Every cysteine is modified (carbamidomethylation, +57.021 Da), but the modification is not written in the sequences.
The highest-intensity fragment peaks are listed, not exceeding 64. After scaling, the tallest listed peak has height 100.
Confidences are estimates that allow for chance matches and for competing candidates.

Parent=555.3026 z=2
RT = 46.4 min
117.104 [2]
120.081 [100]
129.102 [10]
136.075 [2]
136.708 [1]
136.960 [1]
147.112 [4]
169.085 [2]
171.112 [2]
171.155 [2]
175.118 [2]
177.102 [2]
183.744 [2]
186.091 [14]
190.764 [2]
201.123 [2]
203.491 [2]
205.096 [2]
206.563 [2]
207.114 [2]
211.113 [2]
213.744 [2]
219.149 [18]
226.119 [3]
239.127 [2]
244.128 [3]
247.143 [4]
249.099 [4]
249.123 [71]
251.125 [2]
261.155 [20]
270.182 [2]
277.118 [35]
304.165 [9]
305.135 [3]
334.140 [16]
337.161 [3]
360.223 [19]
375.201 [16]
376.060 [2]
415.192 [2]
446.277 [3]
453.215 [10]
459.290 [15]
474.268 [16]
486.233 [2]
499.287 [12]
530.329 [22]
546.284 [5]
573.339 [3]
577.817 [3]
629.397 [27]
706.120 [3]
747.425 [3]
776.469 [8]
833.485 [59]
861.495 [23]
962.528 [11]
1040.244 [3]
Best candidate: FEGFVAVVNK (prob. 99%)
Modifications: none; Calculated monoisotopic mass: 1108.5917 Da; Mass error: -0.9 ppm; Intensity explained: 76%; Cleavages seen: 9 of 9; Protein: Dipeptidyl peptidase 3 (DPP3, Q9NY33); Residues: 328-337; Protein's organism: Homo sapiens; Order not fixed by the main ion series: none
Fragment ions:
| m/z | ion |
|---|---|
| 120.08 | Imm-F |
| 249.12 | a2 |
| 833.49 | y8 |
| 277.12 | b2 |
| 629.40 | y6 |
| 530.33 | y5 |
| 261.16 | y2 |
| 360.22 | y3 |
| 219.15 | FV-CO internal |
| 334.14 | b3 |
| 375.20 | GFVA internal |
| 459.29 | y4 |
| 962.53 | y9 |
| 129.10 | y1-H2O |
| 304.17 | GFV internal |
| 776.47 | y7 |
| 247.14 | FV internal |
| 147.11 | y1 |
| 244.13 | y2-NH3 |
| 270.18 | VAV internal |
| 205.10 | GF internal |
| 171.11 | VA internal |
| 177.10 | GF-CO internal |

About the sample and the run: Sample organism: Homo sapiens. The data were collected using HCD fragmentation.